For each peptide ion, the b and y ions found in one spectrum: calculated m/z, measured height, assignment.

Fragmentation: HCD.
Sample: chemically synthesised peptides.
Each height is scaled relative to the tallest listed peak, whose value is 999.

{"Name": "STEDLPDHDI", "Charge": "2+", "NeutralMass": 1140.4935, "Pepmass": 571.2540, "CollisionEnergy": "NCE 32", "m_z": [132.102,189.087,247.129,298.637,318.130,384.188,433.157,499.215,546.241,596.267,709.352,824.378,953.421,1054.469], "relInt": [20,360,30,60,20,310,190,90,20,999,290,270,270,10], "ion": ["y1","b2","y2","y5(2+)","b3","y3","b4","y4","b5","y5","y6","y7","y8","y9"]}

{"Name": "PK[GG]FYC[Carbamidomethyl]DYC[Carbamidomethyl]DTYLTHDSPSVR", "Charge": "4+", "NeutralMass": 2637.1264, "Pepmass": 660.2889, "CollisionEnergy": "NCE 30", "m_z": [175.119,274.187,300.151,325.668,340.198,399.199,405.684,449.723,458.272,463.197,487.266,506.265,517.568,544.729,545.304,571.923,587.796,638.320,650.330,660.331,695.833,775.849,797.390,810.360,857.380,898.438,914.894,925.387,1011.522,1088.451,1174.585,1275.633], "relInt": [90,10,30,40,100,120,50,140,100,170,110,140,70,60,290,50,210,320,280,999,709,939,340,110,200,380,90,629,150,140,40,20], "ion": ["y1","y2","y8(3+)","b4(2+)","b2","y7(2+)","b5(2+)","y8(2+)","y4","b6(2+)","b3","y9(2+)","y13(3+)","b7(2+)","y5","y14(3+)","y10(2+)","y11(2+)","b4","y6","y12(2+)","y13(2+)","y7","b5","y14(2+)","y8","y15(2+)","b6","y9","b7","y10","y11"]}

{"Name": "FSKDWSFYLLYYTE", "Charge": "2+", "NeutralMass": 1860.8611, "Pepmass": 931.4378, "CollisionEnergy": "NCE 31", "m_z": [148.060,249.108,363.203,412.171,478.230,531.240,575.235,587.782,664.309,751.341,801.403,898.409,1061.473,1174.557,1287.641,1450.704], "relInt": [290,999,60,220,90,70,100,110,130,80,80,90,140,290,280,120], "ion": ["y1","y2","b3","y3","b4","b8(2+)","y4","b9(2+)","b5","b6","y6","b7","b8","b9","b10","b11"]}

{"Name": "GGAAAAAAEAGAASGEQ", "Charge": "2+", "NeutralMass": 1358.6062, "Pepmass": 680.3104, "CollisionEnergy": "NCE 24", "m_z": [147.076,186.087,257.124,276.119,328.162,333.140,399.199,420.173,470.236,491.210,541.273,562.247,619.268,670.315,690.305,741.353,798.374,819.348,869.411,890.385,940.448,961.422,1027.480,1032.459,1084.502,1103.496,1213.544], "relInt": [999,80,170,100,300,170,380,390,420,270,250,80,260,270,320,190,110,190,210,200,180,130,90,90,30,50,180], "ion": ["y1","b3","b4","y2","b5","y3","b6","y4","b7","y5","b8","y6","y7","b9","y8","b10","b11","y9","b12","y10","b13","y11","b14","y12","b15","y13","b16"]}

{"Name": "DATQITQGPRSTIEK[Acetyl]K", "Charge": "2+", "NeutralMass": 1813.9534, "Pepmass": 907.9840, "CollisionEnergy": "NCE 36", "m_z": [147.113,187.071,288.119,317.218,416.178,446.261,529.262,559.345,630.309,643.857,700.399,814.952,850.471,1000.579,1057.600,1185.659,1256.623,1286.706,1369.707,1399.790,1498.750,1527.849,1668.855], "relInt": [220,350,310,809,250,140,140,40,30,80,30,100,30,200,639,260,110,999,50,380,370,90,30], "ion": ["y1","b2","b3","y2","b4","y3","b5","y4","b6","y11(2+)","y12(2+)","y14(2+)","y15(2+)","y8","y9","y10","b12","y11","b13","y12","b14","y13","b15"]}

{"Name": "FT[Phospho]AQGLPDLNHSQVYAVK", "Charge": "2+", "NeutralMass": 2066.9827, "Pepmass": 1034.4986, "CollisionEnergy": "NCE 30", "m_z": [147.113,246.181,317.218,480.282,579.350,685.857,707.409,770.910,794.441,870.457,931.500,1045.542,1158.627,1370.706,1540.812], "relInt": [90,130,110,130,100,300,40,110,80,310,140,100,110,999,110], "ion": ["y1","y2","y3","y4","y5","y12(2+)","y6","y14(2+)","y7","y16(2+)","y8","y9","y10","y12","y14"]}

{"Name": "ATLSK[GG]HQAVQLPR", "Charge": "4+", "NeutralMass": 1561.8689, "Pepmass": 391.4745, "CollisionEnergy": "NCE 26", "m_z": [136.589,173.092,175.119,272.172,385.256,440.735,464.269,474.772,476.254,497.951,513.314,525.788,589.817,595.841,612.383,639.357,683.420,880.464,951.501,1050.569], "relInt": [50,160,210,999,310,30,90,30,120,40,290,170,80,20,40,170,40,20,30,30], "ion": ["y2(2+)","b2","y1","y2","y3","b7(2+)","y11(3+)","y8(2+)","b8(2+)","y12(3+)","y4","b9(2+)","b10(2+)","y9(2+)","y5","y10(2+)","y6","b7","b8","b9"]}

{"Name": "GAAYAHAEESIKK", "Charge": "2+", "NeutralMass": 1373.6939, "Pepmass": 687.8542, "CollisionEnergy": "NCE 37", "m_z": [129.066,147.113,200.103,275.208,363.166,388.292,434.203,471.256,475.324,506.775,571.262,588.306,604.366,623.825,642.299,733.409,771.342,804.446,900.385,941.505,987.417,1012.542,1100.501,1175.605,1228.596,1246.643], "relInt": [509,649,999,809,250,100,140,539,210,130,599,140,200,180,559,300,350,719,430,699,480,529,130,150,50,50], "ion": ["b2","y1","b3","y2","b4","y3","b5","y8(2+)","y4","y9(2+)","b6","y10(2+)","y5","y11(2+)","b7","y6","b8","y7","b9","y8","b10","y9","b11","y10","b12","y11"]}

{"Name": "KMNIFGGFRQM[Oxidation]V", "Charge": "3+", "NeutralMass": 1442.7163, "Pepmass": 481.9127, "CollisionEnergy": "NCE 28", "m_z": [118.086,260.143,265.122,317.673,346.183,348.679,374.186,374.694,377.189,393.180,405.700,479.234,487.270,526.279,549.281,590.308,634.338,663.826,691.360,696.350,748.381,753.371,810.393,957.461], "relInt": [160,20,40,60,50,20,110,10,40,10,20,30,999,100,110,599,80,340,40,70,60,120,519,30], "ion": ["y1","b2","y2","b5(2+)","b6(2+)","y5(2+)","b3","b7(2+)","y6(2+)","y3","y7(2+)","y8(2+)","b4","b9(2+)","y4","b10(2+)","b5","b11(2+)","b6","y5","b7","y6","y7","y8"]}

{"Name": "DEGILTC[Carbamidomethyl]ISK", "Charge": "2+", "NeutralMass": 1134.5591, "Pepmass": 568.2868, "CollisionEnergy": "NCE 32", "m_z": [147.113,234.145,245.077,302.098,347.229,361.199,415.182,507.260,528.266,608.307,721.391,834.475,891.497], "relInt": [90,140,619,939,90,20,110,200,20,440,999,90,539], "ion": ["y1","y2","b2","b3","y3","y6(2+)","b4","y4","b5","y5","y6","y7","y8"]}

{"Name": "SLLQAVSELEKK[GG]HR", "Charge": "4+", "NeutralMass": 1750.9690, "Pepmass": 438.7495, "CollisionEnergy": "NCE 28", "m_z": [175.119,201.123,312.178,314.207,341.709,380.876,406.230,413.898,442.266,462.772,513.303,517.958,527.294,554.316,570.810,620.344,655.862,682.411,719.892,811.453,924.537], "relInt": [50,120,40,30,30,40,40,10,70,190,150,30,100,60,999,130,390,50,90,50,20], "ion": ["y1","b2","y2","b3","y4(2+)","y8(3+)","y5(2+)","y9(3+)","b4","y6(2+)","b5","y12(3+)","y7(2+)","y3","y8(2+)","y9(2+)","y10(2+)","y4","y11(2+)","y5","y6"]}